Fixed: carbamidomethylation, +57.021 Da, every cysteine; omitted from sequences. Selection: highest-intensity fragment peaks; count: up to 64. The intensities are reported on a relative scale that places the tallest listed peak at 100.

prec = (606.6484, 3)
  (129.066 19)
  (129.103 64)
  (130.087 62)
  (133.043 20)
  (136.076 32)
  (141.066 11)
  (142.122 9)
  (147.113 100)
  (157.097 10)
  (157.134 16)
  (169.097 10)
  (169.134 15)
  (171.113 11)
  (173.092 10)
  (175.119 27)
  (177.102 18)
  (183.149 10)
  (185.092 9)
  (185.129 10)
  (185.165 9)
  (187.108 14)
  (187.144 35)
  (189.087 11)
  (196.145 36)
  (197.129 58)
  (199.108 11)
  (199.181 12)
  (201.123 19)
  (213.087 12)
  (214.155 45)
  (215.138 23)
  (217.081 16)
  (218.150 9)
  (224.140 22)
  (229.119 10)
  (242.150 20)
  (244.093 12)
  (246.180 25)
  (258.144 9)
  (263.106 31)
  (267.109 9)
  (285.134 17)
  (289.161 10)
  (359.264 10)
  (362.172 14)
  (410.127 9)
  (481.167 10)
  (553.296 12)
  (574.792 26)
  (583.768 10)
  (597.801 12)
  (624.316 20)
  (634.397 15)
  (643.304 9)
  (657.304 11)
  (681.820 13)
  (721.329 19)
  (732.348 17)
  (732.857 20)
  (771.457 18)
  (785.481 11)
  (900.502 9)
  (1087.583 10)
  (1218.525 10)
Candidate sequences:
1. QLLTDCSTQHFQLVK (99%)
Mods: only the fixed ones; Formula: C79H128N22O25S; Error: +5.1 ppm; Cleavages seen: 10 of 14; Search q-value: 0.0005; Neutral mass: 1816.923 Da; Stretches of unproven order: Q1-L2, S7-Q9, F11-Q12
Matched peaks: y_1-H2O (129.103), y_1-NH3 (130.087), imm C(cam) (133.043), y_1 (147.113), a_2 (214.155), b_2-H2O (224.140), b_2 (242.150), y_2 (246.180), y_3 (359.264), b_5-H2O (553.296), b_10-H2O++ (583.768), y_10++ (624.316), y_5 (634.397), b_11-H2O++ (657.304), y_11++ (681.820), b_12-H2O++ (721.329), y_12++ (732.348), y_12++ iso1 (732.857), y_6 (771.457), y_9 (1087.583)

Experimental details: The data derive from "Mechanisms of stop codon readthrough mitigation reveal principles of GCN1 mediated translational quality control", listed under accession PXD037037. Species in the dataset: Caenorhabditis elegans and Homo sapiens. Proteolytic enzyme: trypsin. Spectra were recorded on Q Exactive HF using HCD fragmentation.